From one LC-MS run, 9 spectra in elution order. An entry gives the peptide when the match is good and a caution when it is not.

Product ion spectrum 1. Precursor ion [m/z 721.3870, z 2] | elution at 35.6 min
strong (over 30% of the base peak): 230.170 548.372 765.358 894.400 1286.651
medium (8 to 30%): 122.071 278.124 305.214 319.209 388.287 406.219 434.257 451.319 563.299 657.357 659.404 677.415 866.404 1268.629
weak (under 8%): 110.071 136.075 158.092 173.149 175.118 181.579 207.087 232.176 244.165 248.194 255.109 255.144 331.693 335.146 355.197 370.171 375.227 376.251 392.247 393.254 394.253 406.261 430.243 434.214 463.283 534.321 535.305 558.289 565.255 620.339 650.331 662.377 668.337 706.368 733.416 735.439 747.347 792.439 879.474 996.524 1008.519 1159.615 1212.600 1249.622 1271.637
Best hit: (+304.21)-EESDEPK(+304.21)
P(correct): 0.99
Precursor mass error: +0.1 ppm
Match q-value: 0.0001
Protein: Guanine nucleotide-binding protein-like 3 (Gnl3, Q8CI11)
Location: 107-113
Observed mass: 1440.759 Da
What each peak is:
mz,ion
548.372,y2
765.358,b4
894.400,b5
434.257,b1
305.214,intact tag
451.319,y1
563.299,b2
866.404,a5
659.404,y3-H2O
677.415,y3
650.331,b3
406.261,a1
535.305,a2
879.474,y5
747.347,b4-H2O
1008.519,y6
792.439,y4

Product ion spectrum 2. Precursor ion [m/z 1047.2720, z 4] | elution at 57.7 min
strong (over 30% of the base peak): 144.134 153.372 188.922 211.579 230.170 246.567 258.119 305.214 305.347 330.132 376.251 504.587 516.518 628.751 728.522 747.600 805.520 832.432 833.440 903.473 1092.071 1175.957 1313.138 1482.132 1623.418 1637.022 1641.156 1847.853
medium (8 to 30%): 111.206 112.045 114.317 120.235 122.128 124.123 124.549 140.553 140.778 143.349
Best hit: (+304.21)-APETEAPASQAGTDEPEPEGTAVQVQENQDTRPK(+304.21)
P(correct): 0.60
Observed mass: 4185.059 Da
What each peak is:
mz,ion
376.251,b1
903.473,b6
805.520,y4
1092.071,y17-H2O²⁺
833.440,b5 iso1
832.432,b5
305.214,intact tag

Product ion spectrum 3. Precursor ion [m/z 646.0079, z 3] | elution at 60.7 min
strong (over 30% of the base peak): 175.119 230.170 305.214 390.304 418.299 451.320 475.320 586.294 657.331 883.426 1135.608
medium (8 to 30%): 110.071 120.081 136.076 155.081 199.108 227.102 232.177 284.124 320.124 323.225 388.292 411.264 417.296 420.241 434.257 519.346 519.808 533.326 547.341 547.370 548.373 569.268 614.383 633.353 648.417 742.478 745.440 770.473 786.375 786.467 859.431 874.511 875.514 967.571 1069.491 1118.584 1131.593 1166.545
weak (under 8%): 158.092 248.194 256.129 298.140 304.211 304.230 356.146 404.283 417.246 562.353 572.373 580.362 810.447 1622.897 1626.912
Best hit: (+304.21)-LGPPTPGEPEAPAQDR
P(correct): 0.99
Precursor mass error: -0.2 ppm
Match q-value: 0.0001
Observed mass: 1935.002 Da
What each peak is:
mz,ion
475.320,b2
418.299,b1
883.426,y8
305.214,intact tag
586.294,y5
175.119,y1
657.331,y6
390.304,a1
770.473,b5
284.124,int(PGE)
786.375,y7
1069.491,y10
742.478,a5
1166.545,y11
569.268,y5-NH3
298.140,int(PEA)
572.373,b3
256.129,int(TPG)
356.146,int(EPE)
158.092,y1-NH3

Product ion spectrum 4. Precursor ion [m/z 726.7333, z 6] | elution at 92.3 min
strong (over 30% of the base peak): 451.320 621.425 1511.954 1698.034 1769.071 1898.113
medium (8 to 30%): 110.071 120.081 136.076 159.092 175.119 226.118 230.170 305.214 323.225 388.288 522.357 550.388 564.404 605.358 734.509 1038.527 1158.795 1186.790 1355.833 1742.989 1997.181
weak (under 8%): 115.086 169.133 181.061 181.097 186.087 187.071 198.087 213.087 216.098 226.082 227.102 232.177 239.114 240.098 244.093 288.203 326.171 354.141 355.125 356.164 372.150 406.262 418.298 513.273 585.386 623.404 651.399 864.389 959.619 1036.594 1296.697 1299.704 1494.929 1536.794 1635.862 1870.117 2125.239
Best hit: (+304.21)-RK(+304.21)PPVPLDWAEVQSQGEANADQQNEPQLGLK(+304.21)
P(correct): 0.90
Precursor mass error: +1.6 ppm
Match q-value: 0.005
Protein: SUMO-activating enzyme subunit 2 (Uba2, Q9Z1F9)
Location: 276-306
Observed mass: 4354.356 Da
What each peak is:
mz,ion
1898.113,b11
1511.954,b8
451.320,y1
1769.071,b10
1698.034,b9
621.425,y3
305.214,intact tag
1997.181,b12
1186.790,b5
226.118,int(PQ)
159.092,imm(W)
564.404,y2
734.509,y4
1158.795,a5
959.619,y6
2125.239,b13
326.171,int(PLD)
1870.117,a11
244.093,int(DQ)
227.102,int(EP)
186.087,int(QG)
198.087,int(QS-H2O)
372.150,int(DQQ)
585.386,b5-NH3²⁺
216.098,int(QS)
187.071,int(GE)
1494.929,b8-NH3

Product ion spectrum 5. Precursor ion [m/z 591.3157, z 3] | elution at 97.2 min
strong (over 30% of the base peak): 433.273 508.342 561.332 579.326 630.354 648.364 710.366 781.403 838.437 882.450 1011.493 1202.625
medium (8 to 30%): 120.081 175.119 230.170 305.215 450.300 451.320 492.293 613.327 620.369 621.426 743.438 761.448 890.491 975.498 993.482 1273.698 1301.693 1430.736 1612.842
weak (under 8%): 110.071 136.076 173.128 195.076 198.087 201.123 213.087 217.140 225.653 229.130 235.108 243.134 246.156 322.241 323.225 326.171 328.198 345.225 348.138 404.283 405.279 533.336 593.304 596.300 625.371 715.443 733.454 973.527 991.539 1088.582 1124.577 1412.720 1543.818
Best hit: (+304.21)-QQSLETAMSFVAR
P(correct): 0.99
Precursor mass error: -0.4 ppm
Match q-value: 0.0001
Protein: Collagen alpha-3(VI) chain (Col6a3, E9PWQ3)
Location: 2481-2493
Observed mass: 1770.925 Da
What each peak is:
mz,ion
630.354,b3-H2O
648.364,b3
710.366,y6
433.273,b1
561.332,b2
579.326,y5
882.450,y8
1011.493,y9
781.403,y7
761.448,b4
993.482,y9-H2O
492.293,y4
175.119,y1
305.215,intact tag
890.491,b5
743.438,b4-H2O
120.081,imm(F)
620.369,a3
173.128,int(SL-CO)
345.225,y3
533.336,a2
733.454,a4
1124.577,y10
246.156,y2
229.130,y2-NH3
973.527,b6-H2O
235.108,int(SF)
405.279,a1
201.123,int(SL)
243.134,int(LE)
328.198,y3-NH3
991.539,b6

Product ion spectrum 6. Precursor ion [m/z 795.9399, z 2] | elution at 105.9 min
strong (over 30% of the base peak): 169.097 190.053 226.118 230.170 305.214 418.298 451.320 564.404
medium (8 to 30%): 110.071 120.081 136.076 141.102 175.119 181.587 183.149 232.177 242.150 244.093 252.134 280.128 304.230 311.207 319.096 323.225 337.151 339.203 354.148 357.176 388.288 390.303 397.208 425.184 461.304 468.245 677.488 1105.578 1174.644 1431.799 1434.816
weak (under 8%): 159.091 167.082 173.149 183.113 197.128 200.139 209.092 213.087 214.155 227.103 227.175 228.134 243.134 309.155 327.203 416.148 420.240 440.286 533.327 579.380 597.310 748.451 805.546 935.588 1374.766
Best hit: (+42.01)-M(+15.99)EPAGLEQILK(+304.21)
P(correct): 0.99
Precursor mass error: -0.4 ppm
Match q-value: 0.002
Protein: Importin-4 (Ipo4, Q8VI75)
Location: 1-11
Observed mass: 1589.865 Da
What each peak is:
mz,ion
451.320,y1
305.214,intact tag
564.404,y2
190.053,b1
226.118,int(PAG)
677.488,y3
339.203,int(PAGL)
468.245,int(PAGLE)
319.096,b2
242.150,int(AGL)
416.148,b3
805.546,y4

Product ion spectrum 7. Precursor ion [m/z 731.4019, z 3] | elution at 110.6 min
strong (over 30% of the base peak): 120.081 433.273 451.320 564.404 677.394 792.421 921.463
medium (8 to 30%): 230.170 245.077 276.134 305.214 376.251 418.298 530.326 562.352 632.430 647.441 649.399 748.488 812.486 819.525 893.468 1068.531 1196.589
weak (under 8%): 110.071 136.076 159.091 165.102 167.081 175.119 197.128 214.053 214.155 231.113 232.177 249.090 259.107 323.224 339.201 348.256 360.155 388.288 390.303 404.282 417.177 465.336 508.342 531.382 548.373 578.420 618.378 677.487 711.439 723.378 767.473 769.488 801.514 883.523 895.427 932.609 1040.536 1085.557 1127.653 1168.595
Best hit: (+304.21)-AGPFDEFQIATM(+15.99)LK(+304.21)
P(correct): 0.99
Precursor mass error: -0.3 ppm
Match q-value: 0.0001
Protein: Serine/threonine-protein kinase 26 (Stk26, Q99JT2)
Location: 113-126
Observed mass: 2191.184 Da
What each peak is:
mz,ion
921.463,b6
451.320,y1
792.421,b5
120.081,imm(F)
564.404,y2
433.273,b2
677.394,b4
1068.531,b7
376.251,b1
1196.589,b8
305.214,intact tag
748.488,y4-CH4SO
819.525,y5-CH4SO
276.134,int(FQ)
649.399,a4
647.441,y3-CH4SO
530.326,b3
245.077,int(DE)
812.486,y4
893.468,a6
1040.536,a7
360.155,int(PFD)
711.439,y3
883.523,y5
1168.595,a8
348.256,a1
932.609,y6-CH4SO
249.090,int(TM(+15.99))
417.177,int(GPFD)

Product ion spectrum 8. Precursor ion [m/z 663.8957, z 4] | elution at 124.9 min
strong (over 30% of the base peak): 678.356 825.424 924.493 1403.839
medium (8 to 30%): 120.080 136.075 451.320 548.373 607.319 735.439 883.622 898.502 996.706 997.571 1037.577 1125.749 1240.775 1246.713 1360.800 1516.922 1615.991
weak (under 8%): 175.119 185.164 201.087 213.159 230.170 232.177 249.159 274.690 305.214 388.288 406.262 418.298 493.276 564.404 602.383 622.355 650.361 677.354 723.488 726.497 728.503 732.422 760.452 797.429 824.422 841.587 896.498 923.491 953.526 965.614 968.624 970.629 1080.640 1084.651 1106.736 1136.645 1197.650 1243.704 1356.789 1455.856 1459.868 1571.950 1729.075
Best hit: (+304.21)-GMGGAFVLVLYDEIK(+304.21)K(+304.21)
P(correct): 0.99
Precursor mass error: -0.2 ppm
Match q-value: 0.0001
Observed mass: 2651.554 Da
What each peak is:
mz,ion
825.424,b6
678.356,b5
924.493,b7
1403.839,y6
120.080,imm(F)
1516.922,y7
451.320,y1
1240.775,y5
1037.577,b8
607.319,b4
1125.749,y4
883.622,y2
136.075,imm(Y)
1615.991,y8
996.706,y3
797.429,a6
305.214,intact tag
1136.645,b9
213.159,int(VL)
896.498,a7
650.361,a5
1729.075,y9
185.164,int(VL-CO)
1080.640,y14²⁺
493.276,b2
Further peaks fit a co-eluting peptide: (+304.21)-SVMLYVAEMIPK(+304.21), charge 3, m/z 663.72; its peaks: y2 548.373, b3 622.355, b4 735.439, b5 898.502, b6 997.571, b8 1197.650

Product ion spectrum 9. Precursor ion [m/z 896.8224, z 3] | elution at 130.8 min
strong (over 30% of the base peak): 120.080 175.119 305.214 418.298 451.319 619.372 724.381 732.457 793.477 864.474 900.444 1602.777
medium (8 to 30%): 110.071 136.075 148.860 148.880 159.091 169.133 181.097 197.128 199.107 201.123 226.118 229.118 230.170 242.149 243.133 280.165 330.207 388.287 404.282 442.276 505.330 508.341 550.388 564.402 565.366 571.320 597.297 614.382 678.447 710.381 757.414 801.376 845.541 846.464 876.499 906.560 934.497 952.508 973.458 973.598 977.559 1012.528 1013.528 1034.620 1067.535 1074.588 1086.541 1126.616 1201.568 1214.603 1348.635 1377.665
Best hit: (+304.21)-VTNLLQLPQYFDLEIYTTGR
P(correct): 0.99
Precursor mass error: -1.5 ppm
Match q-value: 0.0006
Protein: Cohesin subunit SA-2 (Stag2, O35638)
Location: 585-604
Observed mass: 2687.445 Da
What each peak is:
mz,ion
619.372,b3
732.457,b4
120.080,imm(F)
1602.777,y13
175.119,y1
305.214,intact tag
136.075,imm(Y)
973.598,b6
845.541,b5
1214.603,y10
952.508,y8
404.282,b1
1067.535,y9
1377.665,y11
710.381,y6
597.297,y5
934.497,y8-H2O
505.330,b2

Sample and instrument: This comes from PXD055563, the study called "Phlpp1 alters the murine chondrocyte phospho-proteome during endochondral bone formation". The sample analysed here came from Mus musculus. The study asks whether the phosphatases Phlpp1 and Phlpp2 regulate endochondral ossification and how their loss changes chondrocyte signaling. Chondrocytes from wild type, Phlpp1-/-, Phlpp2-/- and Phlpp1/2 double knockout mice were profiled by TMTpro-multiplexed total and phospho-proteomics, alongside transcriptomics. The sample: material: chondrocytes; extract: total protein (unenriched); fraction: 08. The peptides result from digestion with trypsin. The mass spectrometer used for acquisition was Orbitrap Fusion Lumos.